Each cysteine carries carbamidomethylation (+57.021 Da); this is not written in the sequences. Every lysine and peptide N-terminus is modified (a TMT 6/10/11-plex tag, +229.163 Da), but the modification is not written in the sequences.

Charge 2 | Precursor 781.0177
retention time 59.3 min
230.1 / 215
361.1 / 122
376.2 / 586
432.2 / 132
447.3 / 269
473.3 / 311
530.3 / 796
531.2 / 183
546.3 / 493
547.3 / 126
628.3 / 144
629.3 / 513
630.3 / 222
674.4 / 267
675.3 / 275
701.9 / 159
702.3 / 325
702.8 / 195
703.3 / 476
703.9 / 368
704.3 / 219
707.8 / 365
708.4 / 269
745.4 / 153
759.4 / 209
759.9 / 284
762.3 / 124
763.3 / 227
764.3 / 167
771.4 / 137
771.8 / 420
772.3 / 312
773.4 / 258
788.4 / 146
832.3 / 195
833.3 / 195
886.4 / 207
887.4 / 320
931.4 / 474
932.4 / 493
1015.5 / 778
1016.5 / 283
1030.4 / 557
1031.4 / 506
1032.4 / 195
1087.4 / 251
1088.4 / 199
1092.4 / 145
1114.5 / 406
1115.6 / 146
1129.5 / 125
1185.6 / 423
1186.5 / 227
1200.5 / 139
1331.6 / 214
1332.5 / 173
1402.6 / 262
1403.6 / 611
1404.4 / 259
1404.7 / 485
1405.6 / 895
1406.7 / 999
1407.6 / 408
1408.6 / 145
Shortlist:
  SKVLEVAK [confident]
Calculated mass: 1560.0219 Da | Matched intensity: 28% | Bond coverage: 6 of 7 | Stretches of unproven order: S1-K2
Peaks accounted for:
376.2 y1
447.3 y2
546.3 y3
675.3 y4
788.4 y5
887.4 y6
674.4 b2
886.4 b4
1015.5 b5
1114.5 b6
1185.6 b7
771.4 y5-NH3
745.4 a3
771.8 precursor-H2O++
547.3 y3 13C
1016.5 b5 13C
1115.6 b6 13C
1186.5 b7 13C

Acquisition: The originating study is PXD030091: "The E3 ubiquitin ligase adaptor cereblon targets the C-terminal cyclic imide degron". Species in the dataset: Homo sapiens and Bos taurus. Cleaved with trypsin. MS instrument: Orbitrap Fusion Lumos | fragmentation: CID. Expect fragment mass errors of up to 0.5 m/z.